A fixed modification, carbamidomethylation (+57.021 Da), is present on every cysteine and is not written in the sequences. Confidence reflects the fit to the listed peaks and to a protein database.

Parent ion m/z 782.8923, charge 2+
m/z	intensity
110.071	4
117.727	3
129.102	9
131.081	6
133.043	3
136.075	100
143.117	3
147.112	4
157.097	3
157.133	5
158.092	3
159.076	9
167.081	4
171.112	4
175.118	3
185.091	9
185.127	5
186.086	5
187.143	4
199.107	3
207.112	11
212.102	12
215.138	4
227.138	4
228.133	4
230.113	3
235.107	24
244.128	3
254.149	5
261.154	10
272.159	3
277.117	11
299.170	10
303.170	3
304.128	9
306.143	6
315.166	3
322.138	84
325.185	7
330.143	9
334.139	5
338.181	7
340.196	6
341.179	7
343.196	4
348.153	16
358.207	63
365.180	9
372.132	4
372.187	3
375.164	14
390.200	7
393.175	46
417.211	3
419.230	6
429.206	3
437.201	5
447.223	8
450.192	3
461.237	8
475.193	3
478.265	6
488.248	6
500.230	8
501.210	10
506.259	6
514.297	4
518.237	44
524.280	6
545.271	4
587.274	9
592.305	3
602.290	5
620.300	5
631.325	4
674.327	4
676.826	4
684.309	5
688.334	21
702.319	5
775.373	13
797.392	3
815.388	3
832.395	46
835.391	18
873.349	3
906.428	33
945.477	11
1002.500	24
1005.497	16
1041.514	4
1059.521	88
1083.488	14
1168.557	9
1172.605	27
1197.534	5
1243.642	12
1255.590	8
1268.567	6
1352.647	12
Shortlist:
1. SAYALGGLGSGICPNK [99%]
Elemental formula: C67H109N19O22S
Monoisotopic mass: 1563.7715 Da
Matched intensity: 70%
Backbone bonds with an ion: 13 of 15
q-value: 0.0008
Ions assigned: 147.112 (y1); 261.154 (y2); 358.207 (y3); 518.237 (y4); 631.325 (y5); 775.373 (y7); 832.395 (y8); 945.477 (y9); 1002.500 (y10); 1059.521 (y11); 1172.605 (y12); 1243.642 (y13); 159.076 (b2); 322.138 (b3); 393.175 (b4); 506.259 (b5); 620.300 (b7); 129.102 (y1-H2O); 244.128 (y2-NH3); 340.196 (y3-H2O); 341.179 (y3-NH3); 500.230 (y4-H2O); 501.210 (y4-NH3); 1041.514 (y11-H2O); 304.128 (b3-H2O); 375.164 (b4-H2O); 488.248 (b5-H2O); 545.271 (b6-H2O); 602.290 (b7-H2O); 131.081 (a2); 365.180 (a4); 478.265 (a5); 592.305 (a7); 143.117 (internal-LG-CO); 157.133 (internal-AL-CO); 171.112 (internal-LG); 185.127 (internal-AL); 207.112 (internal-AY-CO); 212.102 (internal-PN); 228.133 (internal-LGG); 235.107 (internal-AY); 299.170 (internal-ALGG); 306.143 (internal-AYA); 315.166 (internal-GLGS); 372.132 (internal-CPN); 419.230 (internal-AYAL); 133.043 (imm(C(cam))); 136.075 (imm(Y))

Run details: The protein sample was treated with trypsin for digestion. Dissociation method: HCD.